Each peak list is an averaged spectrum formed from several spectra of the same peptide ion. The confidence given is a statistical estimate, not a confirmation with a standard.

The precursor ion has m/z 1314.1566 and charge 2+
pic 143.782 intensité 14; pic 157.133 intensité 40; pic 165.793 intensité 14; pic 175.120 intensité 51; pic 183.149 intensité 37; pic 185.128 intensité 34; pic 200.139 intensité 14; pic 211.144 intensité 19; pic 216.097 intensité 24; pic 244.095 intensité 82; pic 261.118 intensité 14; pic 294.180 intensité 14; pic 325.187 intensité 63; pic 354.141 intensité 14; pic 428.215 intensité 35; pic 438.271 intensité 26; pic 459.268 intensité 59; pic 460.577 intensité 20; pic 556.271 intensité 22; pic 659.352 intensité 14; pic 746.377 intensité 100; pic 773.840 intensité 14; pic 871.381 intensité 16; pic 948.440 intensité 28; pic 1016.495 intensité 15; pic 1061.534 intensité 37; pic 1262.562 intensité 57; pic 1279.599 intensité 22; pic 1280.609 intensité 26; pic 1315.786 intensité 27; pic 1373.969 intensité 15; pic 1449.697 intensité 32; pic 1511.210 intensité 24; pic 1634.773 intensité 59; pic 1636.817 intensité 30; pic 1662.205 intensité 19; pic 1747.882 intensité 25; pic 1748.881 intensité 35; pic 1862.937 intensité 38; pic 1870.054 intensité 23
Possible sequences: {"AINEQPLNLGQGIW[+31.9898]LSDSAEGNLR": "99%"}
PTMs: dioxidation on W14; Chemical formula: C112H179N33O40; Calculated mass: 2626.2987 Da; Source protein: Multiphosphoryl transfer protein (fruB, P69811); Location: 189-212; Species: Escherichia coli
What each peak is: 157.133 -> a2, 175.120 -> y1, 183.149 -> int. PL-CO, 185.128 -> b2, 211.144 -> int. PL, 216.097 -> int. NE-CO, 244.095 -> int. NE, 325.187 -> int. PLN, 428.215 -> b4, 438.271 -> int. PLNL, 459.268 -> y4, 556.271 -> b5, 659.352 -> y6, 746.377 -> y7, 948.440 -> y9, 1061.534 -> y10, 1262.562 -> y11-NH3, 1279.599 -> y11, 1280.609 -> y11 iso1, 1449.697 -> y13, 1634.773 -> y15, 1747.882 -> y16, 1748.881 -> b16-H2O

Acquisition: Source organism: Escherichia coli. The technique used to fragment the peptides was HCD.